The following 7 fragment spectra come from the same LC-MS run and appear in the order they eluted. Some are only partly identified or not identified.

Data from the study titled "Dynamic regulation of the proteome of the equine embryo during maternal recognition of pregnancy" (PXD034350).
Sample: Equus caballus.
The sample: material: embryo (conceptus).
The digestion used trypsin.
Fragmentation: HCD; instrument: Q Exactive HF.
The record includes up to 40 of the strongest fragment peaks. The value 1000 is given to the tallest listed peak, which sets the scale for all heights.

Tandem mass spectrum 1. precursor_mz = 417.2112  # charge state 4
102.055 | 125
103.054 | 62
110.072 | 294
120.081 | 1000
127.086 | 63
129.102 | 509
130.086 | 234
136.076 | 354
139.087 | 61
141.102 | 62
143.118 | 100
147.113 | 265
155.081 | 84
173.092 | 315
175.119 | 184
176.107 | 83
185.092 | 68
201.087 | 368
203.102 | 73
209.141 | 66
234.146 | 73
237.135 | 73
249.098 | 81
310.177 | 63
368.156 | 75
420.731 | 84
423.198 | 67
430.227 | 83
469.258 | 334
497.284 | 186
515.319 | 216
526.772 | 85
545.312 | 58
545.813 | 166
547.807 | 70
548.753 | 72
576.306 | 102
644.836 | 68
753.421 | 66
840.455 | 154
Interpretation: FTEHVEEGRASLYK (prob. 0.90)
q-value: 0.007
Interpreted peaks:
102.06	immonium E
110.07	immonium H
120.08	immonium F
129.10	y_1-H2O
130.09	y_1-NH3
136.08	immonium Y
147.11	y_1
310.18	y_2
368.16	internal-TEH
430.23	y_11^3
526.77	y_9^2
576.31	y_10^2
644.84	y_11^2

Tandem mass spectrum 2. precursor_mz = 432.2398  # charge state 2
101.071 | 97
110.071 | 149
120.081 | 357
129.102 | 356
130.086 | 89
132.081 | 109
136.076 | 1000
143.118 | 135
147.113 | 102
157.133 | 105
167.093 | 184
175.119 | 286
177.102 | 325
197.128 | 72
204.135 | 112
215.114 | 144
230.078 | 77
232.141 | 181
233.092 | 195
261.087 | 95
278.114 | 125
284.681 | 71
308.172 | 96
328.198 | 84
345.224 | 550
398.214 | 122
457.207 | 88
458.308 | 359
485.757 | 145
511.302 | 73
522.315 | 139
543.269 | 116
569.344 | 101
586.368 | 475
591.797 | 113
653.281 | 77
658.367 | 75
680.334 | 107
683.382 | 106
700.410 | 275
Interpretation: QNYILGR (prob. 0.70)
Interpreted peaks:
101.07	a_1
136.08	immonium Y
175.12	y_1
215.11	a_2
232.14	y_2
328.20	y_3-NH3
345.22	y_3
458.31	y_4

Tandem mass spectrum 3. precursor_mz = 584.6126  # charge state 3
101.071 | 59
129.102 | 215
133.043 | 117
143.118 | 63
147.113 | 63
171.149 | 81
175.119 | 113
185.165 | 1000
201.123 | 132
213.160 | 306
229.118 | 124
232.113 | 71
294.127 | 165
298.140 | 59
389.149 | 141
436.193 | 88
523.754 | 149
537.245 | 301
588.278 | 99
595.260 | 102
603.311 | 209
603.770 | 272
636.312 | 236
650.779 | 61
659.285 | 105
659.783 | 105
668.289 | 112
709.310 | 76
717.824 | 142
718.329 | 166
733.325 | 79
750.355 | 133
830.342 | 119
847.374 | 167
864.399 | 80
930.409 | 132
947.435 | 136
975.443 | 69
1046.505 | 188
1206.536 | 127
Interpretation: no peptide assigned

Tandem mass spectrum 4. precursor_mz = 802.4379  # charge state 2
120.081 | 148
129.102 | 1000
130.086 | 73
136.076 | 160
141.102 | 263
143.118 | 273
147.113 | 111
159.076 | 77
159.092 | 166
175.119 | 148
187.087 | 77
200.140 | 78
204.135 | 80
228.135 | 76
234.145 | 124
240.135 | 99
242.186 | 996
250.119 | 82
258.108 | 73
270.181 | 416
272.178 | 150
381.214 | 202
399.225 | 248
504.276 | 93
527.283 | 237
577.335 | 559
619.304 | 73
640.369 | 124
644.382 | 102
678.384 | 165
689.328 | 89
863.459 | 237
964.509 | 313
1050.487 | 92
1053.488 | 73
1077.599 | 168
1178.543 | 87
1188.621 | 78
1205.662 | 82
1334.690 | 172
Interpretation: unidentified

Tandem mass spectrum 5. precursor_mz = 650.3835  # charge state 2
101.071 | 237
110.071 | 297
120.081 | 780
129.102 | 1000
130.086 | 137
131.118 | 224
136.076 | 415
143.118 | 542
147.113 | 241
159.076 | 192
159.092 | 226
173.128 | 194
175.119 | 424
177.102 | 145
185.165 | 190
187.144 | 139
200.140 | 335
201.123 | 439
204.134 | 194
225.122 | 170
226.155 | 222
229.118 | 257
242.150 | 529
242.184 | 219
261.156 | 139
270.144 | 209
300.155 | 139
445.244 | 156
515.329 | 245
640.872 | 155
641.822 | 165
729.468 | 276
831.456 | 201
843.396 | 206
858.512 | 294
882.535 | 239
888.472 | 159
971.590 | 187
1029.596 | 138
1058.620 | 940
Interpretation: IQSLETLGVLAR (prob. 0.95)
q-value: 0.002
Interpreted peaks:
101.07	immonium Q
175.12	y_1
225.12	b_2-NH3
242.15	b_2
515.33	y_5
729.47	y_7
858.51	y_8
971.59	y_9
1058.62	y_10

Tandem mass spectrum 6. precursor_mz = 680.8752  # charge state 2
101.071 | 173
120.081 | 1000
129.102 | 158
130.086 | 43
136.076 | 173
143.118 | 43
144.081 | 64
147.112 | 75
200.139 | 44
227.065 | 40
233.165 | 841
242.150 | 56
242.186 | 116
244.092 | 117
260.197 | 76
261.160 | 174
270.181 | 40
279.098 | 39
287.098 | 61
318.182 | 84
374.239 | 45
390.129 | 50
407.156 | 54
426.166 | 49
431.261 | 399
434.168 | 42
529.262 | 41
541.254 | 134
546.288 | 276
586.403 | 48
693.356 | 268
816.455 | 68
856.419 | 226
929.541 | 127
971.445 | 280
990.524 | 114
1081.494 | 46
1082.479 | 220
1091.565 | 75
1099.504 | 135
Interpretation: KIEPEFQQTLK (prob. 0.65)
Interpreted peaks:
101.07	immonium Q
120.08	immonium F
129.10	y_1-H2O
130.09	y_1-NH3
147.11	y_1
242.19	b_2
260.20	y_2
990.52	y_8
Probably co-isolated: GLFIIDDKGILR (2+), giving b_3 318.18, y_5 586.40, y_7 816.46, y_8 929.54

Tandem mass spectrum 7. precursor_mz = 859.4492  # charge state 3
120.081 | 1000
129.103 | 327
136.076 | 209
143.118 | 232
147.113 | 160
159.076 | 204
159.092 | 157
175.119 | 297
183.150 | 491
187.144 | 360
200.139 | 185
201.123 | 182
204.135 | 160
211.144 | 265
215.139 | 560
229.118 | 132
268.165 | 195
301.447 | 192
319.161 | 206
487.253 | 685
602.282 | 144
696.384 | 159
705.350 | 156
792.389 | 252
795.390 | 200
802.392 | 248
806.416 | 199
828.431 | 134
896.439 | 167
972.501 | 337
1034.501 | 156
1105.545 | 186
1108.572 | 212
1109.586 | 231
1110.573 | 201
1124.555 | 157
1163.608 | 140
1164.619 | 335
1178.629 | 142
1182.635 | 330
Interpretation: LTLVC[Carbamidomethyl]STAPGPLELDLTGDLESFK (prob. 0.60)
Interpreted peaks:
120.08	immonium F
129.10	y_1-H2O
147.11	y_1
187.14	a_2
215.14	b_2
268.17	internal-GPL
795.39	y_7
828.43	b_8-H2O
896.44	y_8
1124.56	y_10